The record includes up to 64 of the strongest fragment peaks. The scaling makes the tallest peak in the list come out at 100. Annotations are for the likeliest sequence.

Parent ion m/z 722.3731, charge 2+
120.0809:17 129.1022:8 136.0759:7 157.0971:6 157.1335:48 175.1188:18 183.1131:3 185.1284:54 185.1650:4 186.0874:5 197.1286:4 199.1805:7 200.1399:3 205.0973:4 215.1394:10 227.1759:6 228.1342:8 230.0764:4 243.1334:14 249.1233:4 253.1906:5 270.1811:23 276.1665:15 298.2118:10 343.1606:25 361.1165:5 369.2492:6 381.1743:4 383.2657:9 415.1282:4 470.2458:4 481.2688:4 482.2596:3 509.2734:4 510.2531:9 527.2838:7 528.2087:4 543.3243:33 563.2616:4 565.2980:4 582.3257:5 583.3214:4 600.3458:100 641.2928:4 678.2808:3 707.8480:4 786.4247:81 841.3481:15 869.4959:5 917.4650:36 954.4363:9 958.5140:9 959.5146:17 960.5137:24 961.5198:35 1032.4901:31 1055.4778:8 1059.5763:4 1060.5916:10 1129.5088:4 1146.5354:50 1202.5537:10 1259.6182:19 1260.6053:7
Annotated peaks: 157.1335 (a2); 175.1188 (y1); 185.1284 (b2); 197.1286 (int(LT-H2O)); 199.1805 (int(LL-CO)); 200.1399 (int(LN-CO)); 215.1394 (int(LT)); 227.1759 (int(LL)); 228.1342 (int(LN)); 230.0764 (int(ND)); 276.1665 (y2); 298.2118 (b3); 343.1606 (int(LND)); 361.1165 (int(NDM)); 509.2734 (b5-H2O); 510.2531 (b5-NH3); 527.2838 (b5); 543.3243 (y5); 583.3214 (y6-NH3); 600.3458 (y6); 641.2928 (b6-NH3); 786.4247 (y7); 917.4650 (y8); 1032.4901 (y9); 1129.5088 (y10-NH3); 1146.5354 (y10); 1259.6182 (y11)
Interpretation: ALLNDMWGPGLTR
Certainty: near certain
Chemical formula: C64H102N18O18S | Share of listed intensity explained: 66% | Cleavages seen: 9 of 12 | Protein: Enterobactin synthase component B (entB, P0ADI5) | Location: 89-101 | Species: Escherichia coli | Neutral mass: 1442.732 Da | Residues whose order the peaks leave open: A1-L2, P9-L11
Likely also present: IEFTLYDC(+57.02)LDR [z=2] - 243.1334 (b2); 563.2616 (y4); 841.3481 (y6); 954.4363 (y7); 1055.4778 (y8); 1202.5537 (y9)

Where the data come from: Sample origin: Escherichia coli. Benchmark for protein-based stable isotope probing (Protein-SIP) algorithms. Escherichia coli was grown to near-complete labeling on M9 glucose in which 1% or 10% of the glucose was single-carbon (13C2) or fully labeled (13C1-6) 13C glucose, in triplicate cultures. Labeled cells were then mixed with unlabeled cells at fixed ratios (50% to 99% unlabeled) to test quantification of partial labeling. Conditions of this sample: strain: K-12; material: cell pellet; medium: M9 minimal medium with glucose. Digestion enzyme: trypsin. Peptides were fragmented with HCD and the spectra were recorded on Q Exactive Plus.